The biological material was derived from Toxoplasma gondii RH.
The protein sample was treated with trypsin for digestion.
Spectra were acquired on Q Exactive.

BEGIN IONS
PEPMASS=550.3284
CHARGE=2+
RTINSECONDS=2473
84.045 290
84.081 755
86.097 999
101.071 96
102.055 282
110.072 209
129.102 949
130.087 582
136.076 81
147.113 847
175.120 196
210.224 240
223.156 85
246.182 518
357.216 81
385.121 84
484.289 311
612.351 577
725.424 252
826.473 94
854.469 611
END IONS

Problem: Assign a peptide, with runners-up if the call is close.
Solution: LRVDQIEVK 0.99

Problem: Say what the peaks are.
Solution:
- 86.097: Imm-L/I
- 129.102: y1-H2O
- 147.113: y1
- 84.081: Imm-K-NH3
- 854.469: b7
- 130.087: y1-NH3
- 612.351: b5
- 246.182: y2
- 484.289: b4
- 84.045: Imm-E-H2O
- 102.055: Imm-E
- 725.424: b6
- 101.071: Imm-Q
- 357.216: y3-H2O

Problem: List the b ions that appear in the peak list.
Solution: b4, b5, b6 and b7.